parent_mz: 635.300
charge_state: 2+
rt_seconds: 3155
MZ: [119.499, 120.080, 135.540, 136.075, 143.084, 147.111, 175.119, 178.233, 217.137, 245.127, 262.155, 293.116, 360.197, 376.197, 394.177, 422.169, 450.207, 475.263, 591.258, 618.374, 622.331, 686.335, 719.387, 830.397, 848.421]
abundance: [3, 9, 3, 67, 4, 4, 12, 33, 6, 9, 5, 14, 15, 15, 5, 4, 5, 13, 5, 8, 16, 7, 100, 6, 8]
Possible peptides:
1) (pyro)-QFYEPFVNSR - 0.99
Monoisotopic mass: 1268.5826 Da; Share of listed intensity explained: 78%; Bond coverage: 7 of 9; Precursor neutral mass: 1268.585 Da; Residues whose order the peaks leave open: Q1-Y3
Annotated peaks: 120.080 -> Imm-F, 136.075 -> Imm-Y, 175.119 -> y1, 245.127 -> y2-17, 262.155 -> y2, 293.116 -> internal YE, 360.197 -> y6^2, 376.197 -> y3, 394.177 -> a3, 422.169 -> b3, 475.263 -> y4, 622.331 -> y5, 719.387 -> y6, 848.421 -> y7

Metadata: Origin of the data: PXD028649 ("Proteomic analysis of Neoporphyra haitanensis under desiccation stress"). Species sampled: Pyropia haitanensis. The sample: material: thalli; treatment: hydrated (control). Digestion of the proteins employed trypsin. The spectra come from Orbitrap Fusion Lumos, and fragmentation was by HCD.